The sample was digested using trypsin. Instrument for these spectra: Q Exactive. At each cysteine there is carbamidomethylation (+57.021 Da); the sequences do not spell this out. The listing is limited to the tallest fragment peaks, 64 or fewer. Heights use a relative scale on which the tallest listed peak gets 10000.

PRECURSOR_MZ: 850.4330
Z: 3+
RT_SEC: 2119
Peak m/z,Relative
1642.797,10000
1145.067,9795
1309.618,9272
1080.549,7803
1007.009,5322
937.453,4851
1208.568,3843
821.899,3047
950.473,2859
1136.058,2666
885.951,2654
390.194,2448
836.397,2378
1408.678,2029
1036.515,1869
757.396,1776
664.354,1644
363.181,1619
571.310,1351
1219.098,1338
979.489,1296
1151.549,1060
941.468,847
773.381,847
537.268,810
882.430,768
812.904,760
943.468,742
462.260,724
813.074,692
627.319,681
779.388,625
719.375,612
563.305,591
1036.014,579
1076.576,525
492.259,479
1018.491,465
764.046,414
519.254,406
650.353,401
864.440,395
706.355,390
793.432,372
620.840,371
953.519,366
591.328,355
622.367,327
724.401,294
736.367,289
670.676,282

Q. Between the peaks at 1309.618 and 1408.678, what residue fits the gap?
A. The step is 99.060; valine (V) has residue mass 99.068 and matches it.

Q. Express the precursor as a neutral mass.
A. The neutral mass is 2548.277 Da, from (m/z − 1.00728) × 3.

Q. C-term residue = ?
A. That is lysine (K).

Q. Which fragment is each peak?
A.
mz,ion
363.181,y3 +SEK
462.260,y4 +V
563.305,y5 +T
664.354,y6 +T
390.194,y7++ +D
836.397,y8 +G
937.453,y9 +T
1036.515,y10 +V
1151.549,y11 +D
1208.568,y12 +G
1309.618,y13 +T
1408.678,y14 +V
773.381,y15++ +H
1642.797,y16 +P
821.899,y16++
950.473,y18++ +EK
1007.009,y19++ +L
1080.549,y20++ +F
1145.067,y21++ +E
537.268,b4
650.353,b5 +L
779.388,b6 +E
571.310,b9++ +KPH
620.840,b10++ +V
757.396,b13++ +TGD
885.951,b16++ +VTG
943.468,b17++ +D
1018.491,y10-H2O
812.904,y16-H2O++
941.468,y18-H2O++
1136.058,y21-H2O++
519.254,b4-H2O
1036.014,b19-NH3++
492.259,EKPH internal

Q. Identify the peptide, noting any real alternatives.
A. LFEFLEKPHVTGDVTGDTTVSEK (firm, 99%)

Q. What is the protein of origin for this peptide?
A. DEK domain-containing chromatin-associated protein 3 (DEK3, Q9SUA1), residues 448 to 470 (shared; other genes: 4).

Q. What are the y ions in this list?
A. y3, y4, y5, y6, y7, y8, y9, y10, y11, y12, y13, y14, y15, y16, y18, y19, y20 and y21.

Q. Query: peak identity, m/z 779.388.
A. At m/z 779.388: b6, corresponding to the first 6 residues (LFEFLE), charge 1+.

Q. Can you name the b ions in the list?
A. b4, b5, b6, b9, b10, b13, b16 and b17.